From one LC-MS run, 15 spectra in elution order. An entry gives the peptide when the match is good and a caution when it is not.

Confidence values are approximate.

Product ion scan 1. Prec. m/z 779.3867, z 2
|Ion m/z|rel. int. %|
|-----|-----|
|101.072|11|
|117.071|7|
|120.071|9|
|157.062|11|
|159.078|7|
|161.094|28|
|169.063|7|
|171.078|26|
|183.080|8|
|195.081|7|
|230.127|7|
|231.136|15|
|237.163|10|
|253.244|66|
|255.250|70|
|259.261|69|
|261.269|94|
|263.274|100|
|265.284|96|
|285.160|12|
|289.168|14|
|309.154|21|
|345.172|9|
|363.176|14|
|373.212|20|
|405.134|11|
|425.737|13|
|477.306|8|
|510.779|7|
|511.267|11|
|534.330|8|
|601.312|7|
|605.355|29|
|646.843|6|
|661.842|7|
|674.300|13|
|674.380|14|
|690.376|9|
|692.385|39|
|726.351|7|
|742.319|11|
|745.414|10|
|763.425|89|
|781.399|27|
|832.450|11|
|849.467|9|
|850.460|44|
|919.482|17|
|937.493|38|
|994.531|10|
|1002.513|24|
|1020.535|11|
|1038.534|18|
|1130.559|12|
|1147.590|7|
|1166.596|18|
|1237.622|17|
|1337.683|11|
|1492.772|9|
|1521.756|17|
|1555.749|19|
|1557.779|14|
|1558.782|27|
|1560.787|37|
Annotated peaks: b(2)+ 477.306 | b(3)+ 534.330 | b(4)+ 605.355 | b(5)+ 692.385 | b(6)+ 763.425 | b(7)+ 850.460 | b(8)+ 937.493 | b(9)+ 1038.534 | b(10)+ 1166.596 | b(11)+ 1237.622 | b(5)-H2O+ 674.380 | b(6)-H2O+ 745.414 | b(7)-H2O+ 832.450 | b(8)-H2O+ 919.482 | b(9)-H2O+ 1020.535 | immonium Q 101.072
Best hit: [TMTpro]-ATGASASSTQATSN (0.99)
Precursor error: -0.9 ppm | Precursor neutral mass: 1556.759 Da

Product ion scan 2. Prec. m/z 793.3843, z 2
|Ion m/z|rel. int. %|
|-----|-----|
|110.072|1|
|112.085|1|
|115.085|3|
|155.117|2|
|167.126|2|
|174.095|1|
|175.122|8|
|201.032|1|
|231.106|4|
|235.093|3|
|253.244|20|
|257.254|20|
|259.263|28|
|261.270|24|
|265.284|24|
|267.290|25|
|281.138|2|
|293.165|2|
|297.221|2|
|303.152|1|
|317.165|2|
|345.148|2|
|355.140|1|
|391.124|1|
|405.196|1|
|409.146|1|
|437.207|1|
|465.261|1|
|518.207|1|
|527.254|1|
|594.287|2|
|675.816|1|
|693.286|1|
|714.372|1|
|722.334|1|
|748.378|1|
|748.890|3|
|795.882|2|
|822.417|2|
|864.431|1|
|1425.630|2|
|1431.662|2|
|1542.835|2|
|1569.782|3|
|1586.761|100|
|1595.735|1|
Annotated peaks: y(1)+ 175.122 | y(7)+ 864.431 | b(2)+ 594.287 | b(3)+ 722.334
Best hit: [TMTpro]-C[Carbamidomethyl]EQVTEC[Carbamidomethyl]TVR (0.30)
Precursor neutral mass: 1584.754 Da

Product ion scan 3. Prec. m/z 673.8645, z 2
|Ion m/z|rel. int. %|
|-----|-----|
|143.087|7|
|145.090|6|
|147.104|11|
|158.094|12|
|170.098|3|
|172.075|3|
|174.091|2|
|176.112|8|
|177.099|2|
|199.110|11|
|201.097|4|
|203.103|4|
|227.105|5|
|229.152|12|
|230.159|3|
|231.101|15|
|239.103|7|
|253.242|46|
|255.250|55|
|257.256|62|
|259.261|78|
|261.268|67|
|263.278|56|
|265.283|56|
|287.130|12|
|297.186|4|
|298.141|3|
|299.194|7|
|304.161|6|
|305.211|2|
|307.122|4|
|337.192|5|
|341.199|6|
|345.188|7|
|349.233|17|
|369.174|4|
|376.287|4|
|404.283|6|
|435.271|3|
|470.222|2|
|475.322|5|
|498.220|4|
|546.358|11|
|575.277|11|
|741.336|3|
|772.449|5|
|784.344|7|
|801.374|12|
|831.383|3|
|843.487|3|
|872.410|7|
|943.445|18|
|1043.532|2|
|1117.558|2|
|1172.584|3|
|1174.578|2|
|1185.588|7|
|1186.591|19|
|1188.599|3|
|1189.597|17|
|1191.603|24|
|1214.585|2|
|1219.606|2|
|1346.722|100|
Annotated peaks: y(2)+ 304.161 | y(5)+ 575.277 | y(7)+ 801.374 | y(8)+ 872.410 | y(9)+ 943.445 | b(1)+ 404.283 | b(2)+ 475.322 | b(3)+ 546.358 | b(5)+ 772.449 | b(6)+ 843.487 | y(1)-NH3+ 158.094 | y(7)-NH3+ 784.344 | a(1)+ 376.287 | precursor+ 1346.722
Best hit: [TMTpro]-VAAPEAAEER (0.80)
Precursor neutral mass: 1345.714 Da

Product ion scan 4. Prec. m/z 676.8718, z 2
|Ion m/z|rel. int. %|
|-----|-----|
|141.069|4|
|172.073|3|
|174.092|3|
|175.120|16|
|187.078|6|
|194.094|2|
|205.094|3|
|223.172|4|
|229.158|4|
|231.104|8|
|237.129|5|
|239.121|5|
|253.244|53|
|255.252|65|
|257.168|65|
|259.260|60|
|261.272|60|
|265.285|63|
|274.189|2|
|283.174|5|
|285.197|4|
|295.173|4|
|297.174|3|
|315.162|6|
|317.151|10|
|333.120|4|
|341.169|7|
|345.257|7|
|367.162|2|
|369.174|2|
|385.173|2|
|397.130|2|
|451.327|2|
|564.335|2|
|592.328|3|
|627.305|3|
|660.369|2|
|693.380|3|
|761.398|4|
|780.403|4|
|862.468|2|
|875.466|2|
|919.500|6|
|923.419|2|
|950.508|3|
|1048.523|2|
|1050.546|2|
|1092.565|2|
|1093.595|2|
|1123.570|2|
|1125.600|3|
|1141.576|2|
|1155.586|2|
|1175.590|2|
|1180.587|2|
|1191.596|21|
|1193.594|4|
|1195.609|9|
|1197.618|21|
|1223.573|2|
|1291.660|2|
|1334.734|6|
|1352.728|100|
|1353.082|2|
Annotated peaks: y(1)+ 175.120 | y(2)+ 274.189 | y(6)+ 660.369 | y(8)+ 862.468 | y(9)+ 919.500 | b(3)+ 592.328 | b(4)+ 693.380 | b(5)+ 780.403 | b(7)+ 950.508 | a(3)+ 564.335
Best hit: [TMTpro]-EGTTSLGEVR (0.90)
Precursor error: +1.7 ppm | Precursor neutral mass: 1351.729 Da

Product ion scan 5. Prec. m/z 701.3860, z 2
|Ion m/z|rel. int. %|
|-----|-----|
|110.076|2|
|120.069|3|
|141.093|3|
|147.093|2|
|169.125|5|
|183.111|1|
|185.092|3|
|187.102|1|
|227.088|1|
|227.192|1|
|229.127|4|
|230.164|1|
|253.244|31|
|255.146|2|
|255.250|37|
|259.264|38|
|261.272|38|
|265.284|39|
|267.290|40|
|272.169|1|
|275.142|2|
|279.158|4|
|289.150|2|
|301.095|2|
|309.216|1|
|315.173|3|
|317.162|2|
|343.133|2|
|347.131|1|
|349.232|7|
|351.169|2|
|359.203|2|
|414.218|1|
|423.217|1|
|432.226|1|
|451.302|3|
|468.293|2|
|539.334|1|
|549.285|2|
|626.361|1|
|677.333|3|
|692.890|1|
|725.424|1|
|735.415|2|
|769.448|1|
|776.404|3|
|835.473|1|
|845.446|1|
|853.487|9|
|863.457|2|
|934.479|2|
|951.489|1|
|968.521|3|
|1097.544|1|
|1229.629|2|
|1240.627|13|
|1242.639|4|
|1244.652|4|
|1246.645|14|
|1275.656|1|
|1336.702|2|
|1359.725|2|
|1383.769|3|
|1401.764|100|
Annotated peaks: y(2)+ 272.169 | y(4)+ 468.293 | y(5)+ 539.334 | y(6)+ 626.361 | y(7)+ 725.424 | y(8)+ 853.487 | y(9)+ 968.521 | b(2)+ 549.285 | b(3)+ 677.333 | b(4)+ 776.404 | b(5)+ 863.457 | b(6)+ 934.479 | y(2)-NH3+ 255.146 | y(8)-H2O+ 835.473 | y(9)-NH3+ 951.489 | b(5)-H2O+ 845.446 | precursor+ 1401.764
Best hit: [TMTpro]-EDQVSAPVPR (0.90)
Precursor error: -0.7 ppm | Precursor neutral mass: 1400.757 Da

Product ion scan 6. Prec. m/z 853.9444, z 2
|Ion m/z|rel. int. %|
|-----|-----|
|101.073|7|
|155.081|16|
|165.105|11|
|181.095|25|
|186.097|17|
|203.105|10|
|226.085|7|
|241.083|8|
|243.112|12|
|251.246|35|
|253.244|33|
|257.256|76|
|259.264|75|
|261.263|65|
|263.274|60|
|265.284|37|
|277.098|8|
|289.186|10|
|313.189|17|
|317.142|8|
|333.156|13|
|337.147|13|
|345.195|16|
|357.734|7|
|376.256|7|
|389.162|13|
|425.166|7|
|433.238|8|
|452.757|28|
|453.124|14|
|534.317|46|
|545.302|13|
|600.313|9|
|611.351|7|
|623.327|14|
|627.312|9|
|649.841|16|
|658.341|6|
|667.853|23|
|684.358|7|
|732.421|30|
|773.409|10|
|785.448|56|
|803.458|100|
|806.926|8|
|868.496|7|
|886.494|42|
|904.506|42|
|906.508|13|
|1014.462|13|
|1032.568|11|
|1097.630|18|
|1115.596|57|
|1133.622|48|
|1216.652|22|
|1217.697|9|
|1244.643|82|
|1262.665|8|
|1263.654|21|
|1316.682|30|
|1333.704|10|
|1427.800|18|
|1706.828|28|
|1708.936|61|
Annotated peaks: b(1)+ 376.256 | b(3)+ 534.317 | b(5)+ 732.421 | b(6)+ 803.458 | b(7)+ 904.506 | b(8)+ 1032.568 | b(9)+ 1133.622 | b(10)+ 1262.665 | b(11)+ 1333.704 | y(2)-H2O+ 243.112 | b(6)-H2O+ 785.448 | b(7)-H2O+ 886.494 | b(9)-H2O+ 1115.596 | b(10)-H2O+ 1244.643 | b(11)-NH3+ 1316.682 | int ALQ 313.189
Best hit: [TMTpro]-ASAPTATQTEALQN (0.99)
Precursor error: -3.8 ppm | Precursor neutral mass: 1705.874 Da

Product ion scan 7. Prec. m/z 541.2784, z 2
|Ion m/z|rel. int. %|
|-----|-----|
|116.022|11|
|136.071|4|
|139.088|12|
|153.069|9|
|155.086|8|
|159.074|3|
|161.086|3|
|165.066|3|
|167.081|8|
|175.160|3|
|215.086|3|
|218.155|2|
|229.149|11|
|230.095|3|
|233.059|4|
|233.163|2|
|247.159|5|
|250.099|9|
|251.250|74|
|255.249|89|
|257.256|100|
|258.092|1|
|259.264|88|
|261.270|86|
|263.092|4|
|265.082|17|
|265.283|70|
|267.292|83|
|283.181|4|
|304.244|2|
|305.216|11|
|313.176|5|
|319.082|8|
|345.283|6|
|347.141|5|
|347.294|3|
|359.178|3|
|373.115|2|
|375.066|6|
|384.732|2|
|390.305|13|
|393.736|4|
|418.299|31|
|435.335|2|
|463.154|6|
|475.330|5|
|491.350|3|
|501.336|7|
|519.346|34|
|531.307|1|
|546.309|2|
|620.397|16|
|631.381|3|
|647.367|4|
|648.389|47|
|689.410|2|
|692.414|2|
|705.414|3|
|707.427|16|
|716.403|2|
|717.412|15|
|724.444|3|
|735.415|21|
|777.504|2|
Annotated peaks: y(3)+ 347.141 | b(1)+ 418.299 | b(2)+ 519.346 | b(3)+ 648.389 | b(4)+ 735.415 | b(2)-H2O+ 501.336 | b(4)-H2O+ 717.412 | a(1)+ 390.305 | a(2)+ 491.350 | a(3)+ 620.397 | a(4)+ 707.427 | tag ion 305.216
Best hit: [TMTpro]-LTESPC[Carbamidomethyl]A (0.80)
Precursor neutral mass: 1080.542 Da

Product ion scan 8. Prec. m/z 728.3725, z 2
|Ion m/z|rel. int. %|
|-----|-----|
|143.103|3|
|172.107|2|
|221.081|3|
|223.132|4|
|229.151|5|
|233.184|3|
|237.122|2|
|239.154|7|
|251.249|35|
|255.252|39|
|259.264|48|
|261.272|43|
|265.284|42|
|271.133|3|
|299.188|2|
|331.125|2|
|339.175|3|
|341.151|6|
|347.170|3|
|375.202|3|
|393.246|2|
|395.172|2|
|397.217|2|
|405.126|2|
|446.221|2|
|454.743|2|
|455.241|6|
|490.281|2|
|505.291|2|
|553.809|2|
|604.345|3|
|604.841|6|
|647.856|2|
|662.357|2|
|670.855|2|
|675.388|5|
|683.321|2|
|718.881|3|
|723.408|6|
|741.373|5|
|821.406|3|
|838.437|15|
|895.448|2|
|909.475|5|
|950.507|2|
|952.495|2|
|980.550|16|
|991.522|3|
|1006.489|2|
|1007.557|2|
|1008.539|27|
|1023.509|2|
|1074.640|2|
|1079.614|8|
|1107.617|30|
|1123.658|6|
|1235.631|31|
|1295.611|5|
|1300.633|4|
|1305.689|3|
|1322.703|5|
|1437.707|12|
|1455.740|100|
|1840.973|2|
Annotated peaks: y(2)+ 221.081 | b(3)+ 723.408 | b(4)+ 838.437 | b(5)+ 909.475 | b(5)++ 455.241 | b(6)+ 1008.539 | b(7)+ 1107.617 | b(9)+ 1322.703 | y(3)-H2O+ 331.125 | b(4)-NH3+ 821.406 | b(6)-NH3+ 991.522 | b(9)-NH3+ 1305.689 | a(6)+ 980.550 | a(7)+ 1079.614 | precursor+ 1455.740
Best hit: [TMTpro]-RFDDAVVQSD (0.99)
Precursor error: -1.5 ppm | Precursor neutral mass: 1454.730 Da

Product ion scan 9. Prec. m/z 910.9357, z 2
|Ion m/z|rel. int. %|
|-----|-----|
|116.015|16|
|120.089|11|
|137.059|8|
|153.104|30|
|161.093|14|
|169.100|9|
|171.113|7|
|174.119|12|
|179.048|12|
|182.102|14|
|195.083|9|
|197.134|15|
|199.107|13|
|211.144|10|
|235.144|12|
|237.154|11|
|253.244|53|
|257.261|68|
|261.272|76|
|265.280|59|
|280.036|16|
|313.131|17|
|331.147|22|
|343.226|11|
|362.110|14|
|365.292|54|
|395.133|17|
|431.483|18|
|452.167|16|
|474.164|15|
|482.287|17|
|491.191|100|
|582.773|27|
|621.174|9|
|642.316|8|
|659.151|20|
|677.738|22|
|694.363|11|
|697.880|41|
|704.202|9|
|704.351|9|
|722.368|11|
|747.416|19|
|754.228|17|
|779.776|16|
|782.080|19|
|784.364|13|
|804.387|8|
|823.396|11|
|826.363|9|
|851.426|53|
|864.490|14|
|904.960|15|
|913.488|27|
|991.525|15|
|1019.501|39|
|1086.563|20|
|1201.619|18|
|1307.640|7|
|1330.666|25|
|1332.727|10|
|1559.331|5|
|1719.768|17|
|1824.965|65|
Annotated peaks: y(4)+ 491.191 | b(4)+ 722.368 | b(7)+ 1019.501 | b(10)+ 1330.666 | y(4)-NH3+ 474.164 | y(7)-H2O+ 784.364 | b(4)-H2O+ 704.351
Best hit: [TMTpro]-ENSSEPAPITPTC[Carbamidomethyl]N (0.50)
Precursor neutral mass: 1819.857 Da

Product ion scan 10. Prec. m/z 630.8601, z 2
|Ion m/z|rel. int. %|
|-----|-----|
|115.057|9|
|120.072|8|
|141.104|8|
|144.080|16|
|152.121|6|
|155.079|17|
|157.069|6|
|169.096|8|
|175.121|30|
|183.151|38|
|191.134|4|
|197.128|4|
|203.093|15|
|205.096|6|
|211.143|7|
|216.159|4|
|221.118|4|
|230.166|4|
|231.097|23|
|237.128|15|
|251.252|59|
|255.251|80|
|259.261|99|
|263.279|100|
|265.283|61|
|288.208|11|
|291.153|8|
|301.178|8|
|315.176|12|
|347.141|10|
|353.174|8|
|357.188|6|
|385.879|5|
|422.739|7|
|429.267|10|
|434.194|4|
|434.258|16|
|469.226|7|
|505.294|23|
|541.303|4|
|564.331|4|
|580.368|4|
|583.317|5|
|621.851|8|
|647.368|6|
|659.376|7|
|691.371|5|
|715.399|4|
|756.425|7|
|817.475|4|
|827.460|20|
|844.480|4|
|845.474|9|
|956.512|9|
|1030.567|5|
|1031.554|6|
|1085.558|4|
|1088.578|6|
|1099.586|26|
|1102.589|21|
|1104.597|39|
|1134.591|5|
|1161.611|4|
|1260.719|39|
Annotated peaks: y(1)+ 175.121 | y(2)+ 288.208 | y(5)+ 659.376 | y(6)+ 756.425 | y(7)+ 827.460 | b(1)+ 434.258 | b(2)+ 505.294 | b(5)+ 844.480 | precursor-H2O++ 621.851 | precursor+ 1260.719
Best hit: [TMTpro]-EAPLEELR (0.85)
Precursor error: +0.8 ppm | Precursor neutral mass: 1259.706 Da

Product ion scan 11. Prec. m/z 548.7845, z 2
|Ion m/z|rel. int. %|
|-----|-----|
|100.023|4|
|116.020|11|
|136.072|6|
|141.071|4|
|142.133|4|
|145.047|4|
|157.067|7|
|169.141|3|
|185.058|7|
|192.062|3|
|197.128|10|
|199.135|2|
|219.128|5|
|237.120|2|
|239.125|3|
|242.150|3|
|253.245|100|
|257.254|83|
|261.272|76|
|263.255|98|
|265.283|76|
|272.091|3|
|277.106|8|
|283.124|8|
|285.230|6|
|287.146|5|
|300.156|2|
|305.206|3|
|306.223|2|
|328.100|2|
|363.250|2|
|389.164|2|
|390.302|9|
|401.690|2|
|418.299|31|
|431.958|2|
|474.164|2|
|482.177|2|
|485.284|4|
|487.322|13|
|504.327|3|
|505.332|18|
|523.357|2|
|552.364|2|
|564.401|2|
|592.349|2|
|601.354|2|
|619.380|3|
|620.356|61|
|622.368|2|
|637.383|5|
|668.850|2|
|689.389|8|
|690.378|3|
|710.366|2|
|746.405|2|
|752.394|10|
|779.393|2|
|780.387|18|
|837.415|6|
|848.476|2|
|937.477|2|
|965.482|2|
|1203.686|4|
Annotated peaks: b(1)+ 418.299 | b(2)+ 505.332 | b(3)+ 620.356 | b(4)+ 780.387 | b(5)+ 837.415 | b(6)+ 965.482 | y(2)-H2O+ 242.150 | y(3)-NH3+ 300.156 | b(2)-H2O+ 487.322 | a(1)+ 390.302 | a(4)+ 752.394 | a(6)+ 937.477
Best hit: [TMTpro]-ISDC[Carbamidomethyl]GQL (0.95)
Precursor error: -1.0 ppm | Precursor neutral mass: 1095.554 Da

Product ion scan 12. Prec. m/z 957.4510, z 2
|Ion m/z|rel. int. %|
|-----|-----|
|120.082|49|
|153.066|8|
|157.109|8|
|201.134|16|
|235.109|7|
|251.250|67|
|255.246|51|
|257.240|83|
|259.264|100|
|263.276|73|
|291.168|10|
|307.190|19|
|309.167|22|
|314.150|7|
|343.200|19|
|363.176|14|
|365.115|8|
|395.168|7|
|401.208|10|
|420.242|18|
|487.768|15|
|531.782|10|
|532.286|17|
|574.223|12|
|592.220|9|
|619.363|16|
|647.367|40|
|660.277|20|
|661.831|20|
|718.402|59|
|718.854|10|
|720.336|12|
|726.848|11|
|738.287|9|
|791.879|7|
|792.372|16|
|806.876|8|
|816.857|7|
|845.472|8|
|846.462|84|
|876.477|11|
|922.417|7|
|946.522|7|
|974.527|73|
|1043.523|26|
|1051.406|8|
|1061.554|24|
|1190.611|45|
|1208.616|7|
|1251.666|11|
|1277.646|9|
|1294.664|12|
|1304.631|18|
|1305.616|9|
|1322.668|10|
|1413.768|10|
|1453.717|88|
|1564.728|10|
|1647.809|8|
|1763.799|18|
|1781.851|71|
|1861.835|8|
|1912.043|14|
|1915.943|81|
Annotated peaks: b(1)+ 420.242 | b(3)+ 647.367 | b(4)+ 718.402 | b(5)+ 846.462 | b(6)+ 974.527 | b(7)+ 1061.554 | b(8)+ 1208.616 | b(9)+ 1322.668 | b(10)+ 1453.717 | b(13)+ 1781.851 | y(5)-H2O+ 574.223 | y(9)-NH3+ 1051.406 | b(8)-H2O+ 1190.611 | b(9)-NH3+ 1305.616 | b(11)-H2O+ 1564.728 | a(3)+ 619.363 | a(6)+ 946.522 | a(9)+ 1294.664 | int SF 235.109 | immonium F 120.082
Best hit: [TMTpro]-DNLAQQSFNMEQAN (0.99)
Precursor error: -1.8 ppm | Precursor neutral mass: 1912.887 Da

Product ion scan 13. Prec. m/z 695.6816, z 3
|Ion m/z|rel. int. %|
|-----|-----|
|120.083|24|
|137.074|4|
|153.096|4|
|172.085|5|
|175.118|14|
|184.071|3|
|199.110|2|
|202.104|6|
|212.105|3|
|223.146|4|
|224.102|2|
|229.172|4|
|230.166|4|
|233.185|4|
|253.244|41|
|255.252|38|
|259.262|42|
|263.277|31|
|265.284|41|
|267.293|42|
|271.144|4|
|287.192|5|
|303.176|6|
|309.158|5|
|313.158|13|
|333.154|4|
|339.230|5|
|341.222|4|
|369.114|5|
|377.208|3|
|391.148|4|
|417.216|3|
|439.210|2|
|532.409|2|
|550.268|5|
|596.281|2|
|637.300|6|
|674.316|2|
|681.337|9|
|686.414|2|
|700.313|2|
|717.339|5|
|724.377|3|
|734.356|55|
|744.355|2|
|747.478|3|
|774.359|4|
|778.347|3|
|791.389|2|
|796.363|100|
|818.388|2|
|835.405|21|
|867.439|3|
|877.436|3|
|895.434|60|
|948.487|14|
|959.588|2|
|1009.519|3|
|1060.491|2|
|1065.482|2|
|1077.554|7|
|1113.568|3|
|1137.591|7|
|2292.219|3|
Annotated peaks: y(1)+ 175.118 | y(4)+ 550.268 | y(5)+ 637.300 | y(6)+ 734.356 | y(7)+ 835.405 | y(8)+ 948.487 | b(4)+ 681.337 | b(5)+ 796.363 | b(6)+ 895.434 | y(6)-NH3+ 717.339 | y(7)-NH3+ 818.388 | y(9)-NH3+ 1060.491 | b(5)-H2O+ 778.347 | a(6)+ 867.439 | immonium F 120.083
Best hit: [TMTpro]-SSSDDVIELTPSNFNR (0.99)
Precursor error: -5.6 ppm | Precursor neutral mass: 2084.023 Da

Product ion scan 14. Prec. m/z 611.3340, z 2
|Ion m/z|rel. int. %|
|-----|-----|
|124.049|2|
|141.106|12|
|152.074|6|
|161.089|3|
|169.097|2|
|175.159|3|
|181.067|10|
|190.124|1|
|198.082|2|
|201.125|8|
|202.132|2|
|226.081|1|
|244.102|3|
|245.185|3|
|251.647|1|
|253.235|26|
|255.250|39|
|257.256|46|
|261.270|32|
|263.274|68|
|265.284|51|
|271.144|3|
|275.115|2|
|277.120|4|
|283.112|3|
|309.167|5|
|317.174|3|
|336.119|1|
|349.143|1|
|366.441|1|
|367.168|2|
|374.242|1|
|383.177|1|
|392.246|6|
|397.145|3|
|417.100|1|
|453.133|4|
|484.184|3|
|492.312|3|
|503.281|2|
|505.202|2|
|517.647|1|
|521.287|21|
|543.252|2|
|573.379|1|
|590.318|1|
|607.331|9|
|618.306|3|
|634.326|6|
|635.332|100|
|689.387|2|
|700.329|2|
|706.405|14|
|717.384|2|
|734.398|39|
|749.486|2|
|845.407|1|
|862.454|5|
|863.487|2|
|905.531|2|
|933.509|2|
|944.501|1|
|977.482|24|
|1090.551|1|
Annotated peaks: y(2)+ 245.185 | b(1)+ 392.246 | b(2)+ 521.287 | b(3)+ 635.332 | b(4)+ 734.398 | b(5)+ 862.454 | b(6)+ 977.482 | b(2)-H2O+ 503.281 | b(3)-NH3+ 618.306 | a(3)+ 607.331 | a(4)+ 706.405
Best hit: [TMTpro]-SENVQDLL (0.99)
Precursor error: -3.2 ppm | Precursor neutral mass: 1220.653 Da

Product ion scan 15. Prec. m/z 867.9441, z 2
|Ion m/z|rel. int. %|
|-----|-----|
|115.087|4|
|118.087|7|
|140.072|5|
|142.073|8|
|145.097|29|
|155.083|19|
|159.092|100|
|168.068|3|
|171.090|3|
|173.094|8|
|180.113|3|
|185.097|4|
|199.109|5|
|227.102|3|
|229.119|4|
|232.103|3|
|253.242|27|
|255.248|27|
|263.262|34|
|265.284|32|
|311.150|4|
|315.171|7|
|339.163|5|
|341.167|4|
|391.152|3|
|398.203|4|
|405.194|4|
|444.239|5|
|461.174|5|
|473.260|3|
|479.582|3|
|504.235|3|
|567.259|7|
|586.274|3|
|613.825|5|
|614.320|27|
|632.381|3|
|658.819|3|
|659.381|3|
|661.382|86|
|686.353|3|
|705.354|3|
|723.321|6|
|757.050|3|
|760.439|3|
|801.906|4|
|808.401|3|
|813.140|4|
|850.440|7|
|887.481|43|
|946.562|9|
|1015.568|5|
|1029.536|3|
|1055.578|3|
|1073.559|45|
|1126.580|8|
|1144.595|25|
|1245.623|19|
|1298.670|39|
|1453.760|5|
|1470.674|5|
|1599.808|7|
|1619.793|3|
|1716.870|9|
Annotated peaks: y(1)+ 118.087 | b(3)+ 661.382 | b(5)+ 887.481 | b(6)+ 1073.559 | b(7)+ 1144.595 | y(2)-H2O+ 229.119 | b(7)-H2O+ 1126.580 | b(9)-H2O+ 1298.670 | b(12)-H2O+ 1599.808 | int AT-CO 145.097 | int AT-H2O 155.083 | int AT 173.094 | int EP-CO 199.109 | int EP 227.102 | immonium W 159.092
Best hit: [TMTpro]-NLEPEWATAATEV (0.99)
Precursor error: -3.5 ppm | Precursor neutral mass: 1733.874 Da

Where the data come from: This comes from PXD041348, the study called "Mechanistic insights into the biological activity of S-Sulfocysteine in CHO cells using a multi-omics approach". The sample was taken from Cricetulus griseus. Conditions of this sample: run type: fraction series; strain: CHO-K1 GS; material: cells; extract: tryptic peptides, high pH reversed-phase fraction; fraction: fraction 1. Cleaved with trypsin. What were the spectra measured on? timsTOF Pro.